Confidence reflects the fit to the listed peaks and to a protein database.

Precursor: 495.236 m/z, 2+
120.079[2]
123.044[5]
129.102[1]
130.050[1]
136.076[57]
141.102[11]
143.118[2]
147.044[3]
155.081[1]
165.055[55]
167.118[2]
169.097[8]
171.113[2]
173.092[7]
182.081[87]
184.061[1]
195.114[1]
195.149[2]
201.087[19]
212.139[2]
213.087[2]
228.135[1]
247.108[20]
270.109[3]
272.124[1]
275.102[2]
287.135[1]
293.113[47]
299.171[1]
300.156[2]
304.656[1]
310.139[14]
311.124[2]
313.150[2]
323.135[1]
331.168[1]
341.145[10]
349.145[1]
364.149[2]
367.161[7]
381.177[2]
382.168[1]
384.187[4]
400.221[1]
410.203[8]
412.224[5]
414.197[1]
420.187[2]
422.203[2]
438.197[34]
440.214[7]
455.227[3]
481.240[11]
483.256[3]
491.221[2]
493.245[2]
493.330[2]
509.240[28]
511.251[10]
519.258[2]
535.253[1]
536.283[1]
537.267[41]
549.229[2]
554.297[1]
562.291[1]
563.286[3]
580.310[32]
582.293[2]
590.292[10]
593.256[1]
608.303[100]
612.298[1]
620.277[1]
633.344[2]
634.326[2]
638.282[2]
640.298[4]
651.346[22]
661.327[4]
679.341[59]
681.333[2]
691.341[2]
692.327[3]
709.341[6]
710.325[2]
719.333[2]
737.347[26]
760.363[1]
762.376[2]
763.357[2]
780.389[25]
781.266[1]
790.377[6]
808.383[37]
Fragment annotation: 182.081 y1 +Y, 311.124 y2 +E, 169.097 b2 +AP, 381.177 b4 +PD, 438.197 b5 +G, 509.240 b6 +A, 608.303 b7 +V, 679.341 b8 +A, 808.383 b9 +E, 293.113 y2-H2O, 364.149 y3-H2O, 420.187 b5-H2O, 491.221 b6-H2O, 590.292 b7-H2O, 661.327 b8-H2O, 790.377 b9-H2O, 141.102 a2, 410.203 a5, 481.240 a6, 580.310 a7, 651.346 a8, 780.389 a9, 143.118 internal-AV-CO, 167.118 internal-PP-CO, 171.113 internal-AV, 173.092 internal-AE-CO, 195.114 internal-PP, 201.087 internal-AE, 213.087 internal-PD, 228.135 internal-GAV, 270.109 internal-PDG, 299.171 internal-GAVA, 300.156 internal-VAE, 310.139 internal-PPD, 341.145 internal-PDGA, 367.161 internal-PPDG, 440.214 internal-PDGAV, 511.251 internal-PDGAVA, 537.267 internal-PPDGAV, 136.076 immonium Y
Sequence: APPDGAVAEY - 99%
Elemental formula: C44H64N10O16
Calculated monoisotopic mass: 988.4502 Da
Share of listed intensity explained: 78%
Bond coverage: 7 of 9
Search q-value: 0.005
From protein: Spliceosome-associated protein CWC27 homolog (CWC27, Q6UX04)
Location: 351-360
Species: Homo sapiens
Stretches of unproven order: A1-P2, P3-D4

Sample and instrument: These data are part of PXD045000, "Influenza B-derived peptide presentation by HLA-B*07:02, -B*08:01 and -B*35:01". Origin (species): Homo sapiens. Sample details: strain: C1R.B*35:01; material: B-lymphoblastoid cells; genotype: transfected with HLA-B*35:01; treatment: uninfected; extract: HLA class I peptides immunopurified with W6/32 antibody; fraction: pool 9. Undigested sample; no protease applied. Acquired on Q Exactive.